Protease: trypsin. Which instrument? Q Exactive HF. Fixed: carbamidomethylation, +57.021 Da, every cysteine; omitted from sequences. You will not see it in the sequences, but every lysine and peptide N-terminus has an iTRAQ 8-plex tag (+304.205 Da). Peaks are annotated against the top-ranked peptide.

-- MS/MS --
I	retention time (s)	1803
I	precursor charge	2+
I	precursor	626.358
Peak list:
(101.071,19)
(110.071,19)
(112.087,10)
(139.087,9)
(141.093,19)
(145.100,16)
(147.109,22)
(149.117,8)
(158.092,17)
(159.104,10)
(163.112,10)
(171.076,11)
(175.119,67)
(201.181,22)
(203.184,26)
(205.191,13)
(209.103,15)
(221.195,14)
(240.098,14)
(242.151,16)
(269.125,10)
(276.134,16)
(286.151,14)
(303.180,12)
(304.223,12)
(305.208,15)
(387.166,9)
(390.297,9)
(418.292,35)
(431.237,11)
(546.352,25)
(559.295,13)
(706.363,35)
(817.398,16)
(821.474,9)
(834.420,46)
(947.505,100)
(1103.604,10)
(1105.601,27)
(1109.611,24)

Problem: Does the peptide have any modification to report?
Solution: No reportable modification.

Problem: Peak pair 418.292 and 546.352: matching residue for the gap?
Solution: Observed difference: 128.060. Matching residue: glutamine (Q). Residue mass: 128.059.

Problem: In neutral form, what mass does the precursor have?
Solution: 1250.701 Da, from (m/z − 1.00728) × 2.

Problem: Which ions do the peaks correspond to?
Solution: {"175.119": "y1", "834.420": "y6", "418.292": "b1", "706.363": "y5", "546.352": "b2", "101.071": "Q immonium", "158.092": "y1-NH3", "817.398": "y6-NH3", "286.151": "y2-NH3", "559.295": "y4", "303.180": "y2", "431.237": "y3", "112.087": "R-NH3 immonium", "390.297": "a1", "821.474": "b4"}

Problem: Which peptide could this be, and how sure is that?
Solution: LQFQQQR
Probability correct: 99%